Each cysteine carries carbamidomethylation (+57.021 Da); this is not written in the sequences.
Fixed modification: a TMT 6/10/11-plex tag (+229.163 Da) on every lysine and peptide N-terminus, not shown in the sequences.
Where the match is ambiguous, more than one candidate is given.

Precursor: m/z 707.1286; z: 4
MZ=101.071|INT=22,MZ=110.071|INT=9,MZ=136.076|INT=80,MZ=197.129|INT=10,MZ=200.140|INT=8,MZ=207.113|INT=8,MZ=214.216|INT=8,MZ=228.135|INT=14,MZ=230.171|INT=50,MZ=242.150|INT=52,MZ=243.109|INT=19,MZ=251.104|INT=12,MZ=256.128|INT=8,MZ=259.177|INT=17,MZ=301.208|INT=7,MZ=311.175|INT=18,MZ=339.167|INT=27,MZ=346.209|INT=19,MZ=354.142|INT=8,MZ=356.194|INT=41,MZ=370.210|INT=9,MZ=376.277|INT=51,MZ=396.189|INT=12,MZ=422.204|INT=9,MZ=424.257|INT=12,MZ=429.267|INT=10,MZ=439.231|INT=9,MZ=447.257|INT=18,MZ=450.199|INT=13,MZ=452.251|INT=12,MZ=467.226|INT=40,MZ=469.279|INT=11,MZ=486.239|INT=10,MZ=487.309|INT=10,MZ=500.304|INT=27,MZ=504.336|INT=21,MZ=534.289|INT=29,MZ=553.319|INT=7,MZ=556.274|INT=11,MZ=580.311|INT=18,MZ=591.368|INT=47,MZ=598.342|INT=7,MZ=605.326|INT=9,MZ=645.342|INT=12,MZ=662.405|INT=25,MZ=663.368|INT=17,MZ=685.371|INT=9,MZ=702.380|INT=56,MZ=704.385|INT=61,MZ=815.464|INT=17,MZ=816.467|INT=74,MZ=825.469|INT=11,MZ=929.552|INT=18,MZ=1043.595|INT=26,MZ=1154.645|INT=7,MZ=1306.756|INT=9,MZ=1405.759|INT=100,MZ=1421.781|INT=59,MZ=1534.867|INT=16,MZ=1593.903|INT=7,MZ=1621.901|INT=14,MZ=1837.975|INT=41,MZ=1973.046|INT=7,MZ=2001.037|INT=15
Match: AQAYQTGKDISTN(+0.98)YYASQK
Certainty: 0.95
Mods: deamidation on N13; Molecular formula: C117[13C]12H200N27[15N]3O40; Monoisotopic mass: 2824.4852 Da; Mass error: +0.0 ppm; Intensity explained: 40%; Cleavages seen: 15 of 18; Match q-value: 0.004; Protein's organism: Homo sapiens; Residues whose order the peaks leave open: Q5-T6, G7-K8, T12-N13
Interpreted peaks:
imm Y: 136.076
b_9: 1421.781
y_1: 376.277
cleaved tag: 230.171
y_3: 591.368
b_13: 1837.975
b_3: 500.304
y_4: 662.405
imm Q: 101.071
y_2: 504.336
b_4: 663.368
b_10: 1534.867
b_14: 2001.037
b_11: 1621.901
internal-YQTG: 450.199
y_13^3: 645.342
y_5: 825.469
b_2: 429.267
y_2-NH3: 487.309
b_8: 1306.756
b_1: 301.208
a_14: 1973.046
a_11: 1593.903

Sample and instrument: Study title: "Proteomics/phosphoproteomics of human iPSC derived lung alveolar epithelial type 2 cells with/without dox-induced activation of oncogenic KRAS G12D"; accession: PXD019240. organism=Homo sapiens. Recorded for this sample: strain: iPSC line with NKX2-1 GFP and SFTPC tdTomato reporters; material: iPSC-derived alveolar epithelial type 2 cells; genotype: doxycycline-inducible KRAS G12D in AAVS1; extract: whole proteome; tmt mix: doxycycline vs vehicle. Proteolysis was carried out with trypsin. Which instrument? Q Exactive HF-X. Peaks come from MaxQuant's processed lists, in which most multiply charged fragments are given as 1+.